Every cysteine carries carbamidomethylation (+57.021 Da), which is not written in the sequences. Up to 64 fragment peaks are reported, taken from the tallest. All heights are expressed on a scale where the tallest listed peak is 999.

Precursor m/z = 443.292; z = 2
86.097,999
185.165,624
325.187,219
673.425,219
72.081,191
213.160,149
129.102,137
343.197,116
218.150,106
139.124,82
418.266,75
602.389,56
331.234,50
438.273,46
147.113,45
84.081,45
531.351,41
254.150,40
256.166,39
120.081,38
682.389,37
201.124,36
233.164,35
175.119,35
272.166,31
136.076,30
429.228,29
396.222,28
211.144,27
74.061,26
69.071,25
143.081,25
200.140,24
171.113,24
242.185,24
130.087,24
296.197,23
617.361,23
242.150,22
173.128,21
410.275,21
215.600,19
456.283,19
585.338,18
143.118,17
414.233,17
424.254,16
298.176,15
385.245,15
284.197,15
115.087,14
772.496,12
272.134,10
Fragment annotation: 147.113 is y1 +K, 218.150 is y2 +A, 331.234 is y3 +I, 418.266 is y4 +S, 531.351 is y5 +L, 602.389 is y6 +A, 673.425 is y7 +A, 772.496 is y8 +V, 213.160 is b2 +IV, 284.197 is b3 +A, 129.102 is y1-H2O, 130.087 is y1-NH3, 200.140 is y2-H2O, 201.124 is y2-NH3, 185.165 is a2, 115.087 is internal AA-CO, 143.081 is internal AA, 143.118 is internal VA-CO, 171.113 is internal VA, 242.150 is internal VAA, 256.166 is internal AAL, 343.197 is internal AALS, 385.245 is internal ALSI, 72.081 is immonium V, 84.081 is immonium K-NH3, 86.097 is immonium L/I
Proposed sequence: IVAALSIAK
Probability correct: 0.99
Close rivals: none in contention
Molecular formula: C41H76N10O11
Matched intensity: 77%
Bond coverage: 8 of 8
Neutral mass: 884.569 Da
Order taken from the database: none

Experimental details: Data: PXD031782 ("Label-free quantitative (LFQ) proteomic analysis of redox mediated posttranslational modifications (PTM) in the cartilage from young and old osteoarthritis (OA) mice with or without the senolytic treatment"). Sampled organism(s): Mus musculus. Experimental condition: strain: C57BL/6; material: knee joint cartilage; health: osteoarthritis (anterior cruciate ligament transection). Peptides were generated by digestion with trypsin. Run on Q Exactive HF.